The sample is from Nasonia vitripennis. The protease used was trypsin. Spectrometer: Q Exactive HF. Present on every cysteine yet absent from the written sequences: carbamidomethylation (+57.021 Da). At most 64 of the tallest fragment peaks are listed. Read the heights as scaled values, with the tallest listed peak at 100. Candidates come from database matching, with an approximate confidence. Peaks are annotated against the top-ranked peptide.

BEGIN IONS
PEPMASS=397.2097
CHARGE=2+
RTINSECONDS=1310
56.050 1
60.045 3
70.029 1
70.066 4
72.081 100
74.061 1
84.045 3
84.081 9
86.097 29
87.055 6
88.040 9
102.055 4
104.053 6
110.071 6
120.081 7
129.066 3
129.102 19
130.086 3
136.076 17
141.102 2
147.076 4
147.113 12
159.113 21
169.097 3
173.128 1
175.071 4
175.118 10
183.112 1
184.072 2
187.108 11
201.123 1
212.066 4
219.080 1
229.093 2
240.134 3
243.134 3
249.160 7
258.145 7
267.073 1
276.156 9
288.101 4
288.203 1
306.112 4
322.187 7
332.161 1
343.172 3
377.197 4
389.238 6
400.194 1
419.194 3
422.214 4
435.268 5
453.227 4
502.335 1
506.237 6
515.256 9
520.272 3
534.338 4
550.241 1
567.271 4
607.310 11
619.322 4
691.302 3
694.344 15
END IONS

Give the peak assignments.
y1+ +K = 147.113; y2+ +E = 276.156; y3+ +L = 389.238; y5+ +SM = 607.310; y6+ +S = 694.344; b2+ +VS = 187.108; y1-H2O+ = 129.102; y1-NH3+ = 130.086; y2-H2O+ = 258.145; b2-H2O+ = 169.097; a2+ = 159.113; SS-CO internal = 147.076; SS internal = 175.071; SM internal = 219.080; LE internal = 243.134; SSM-H2O internal = 288.101; SSM internal = 306.112; SML internal = 332.161; SSML internal = 419.194; imm(S) = 60.045; imm(V) = 72.081; imm(E-H2O) = 84.045; imm(K-NH3) = 84.081; imm(L/I) = 86.097; imm(E) = 102.055; imm(M) = 104.053

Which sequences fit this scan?
VSSMLEK
Confidence: high
Competing matches: none close

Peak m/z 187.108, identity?
That's b2+ at m/z 187.108, in other words the first 2 residues (VS), charge 1+.

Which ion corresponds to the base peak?
Ion: imm(V). m/z: 72.081. Corresponds to the immonium ion of valine.

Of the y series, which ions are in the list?
y1, y2, y3, y5 and y6.

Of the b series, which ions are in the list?
b2.